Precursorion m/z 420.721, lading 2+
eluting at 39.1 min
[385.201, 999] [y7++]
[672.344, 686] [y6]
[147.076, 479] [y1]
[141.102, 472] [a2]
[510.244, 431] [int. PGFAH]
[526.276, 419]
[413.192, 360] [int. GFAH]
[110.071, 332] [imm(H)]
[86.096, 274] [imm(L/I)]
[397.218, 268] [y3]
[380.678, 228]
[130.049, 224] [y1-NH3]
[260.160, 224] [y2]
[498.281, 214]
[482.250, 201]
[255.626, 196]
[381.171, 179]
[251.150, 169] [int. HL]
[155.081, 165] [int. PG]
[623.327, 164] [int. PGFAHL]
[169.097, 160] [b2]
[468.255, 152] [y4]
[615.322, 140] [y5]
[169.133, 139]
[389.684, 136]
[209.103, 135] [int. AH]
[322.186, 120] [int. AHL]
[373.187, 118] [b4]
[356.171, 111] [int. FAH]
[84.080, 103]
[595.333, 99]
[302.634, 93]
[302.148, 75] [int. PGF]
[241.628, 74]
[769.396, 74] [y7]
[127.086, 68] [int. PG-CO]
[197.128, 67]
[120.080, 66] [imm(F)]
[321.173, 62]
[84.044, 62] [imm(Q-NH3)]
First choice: APGFAHLQ (99%)
Elemental formula: C39H57N11O10
Calculated monoisotopic mass: 839.4290 Da
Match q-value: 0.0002
Precursor neutral mass: 839.427 Da
Cleavage: one end was not made by the enzyme
Order taken from the database: none

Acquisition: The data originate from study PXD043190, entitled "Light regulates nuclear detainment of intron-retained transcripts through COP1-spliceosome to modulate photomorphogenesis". The sample originates from Arabidopsis thaliana. The sample: genotype: DCS2 overexpression (YFP tag); treatment: immunoprecipitation bait DCS2 (YFP tag). Proteins were digested with trypsin. Which instrument and fragmentation? Orbitrap Fusion and HCD.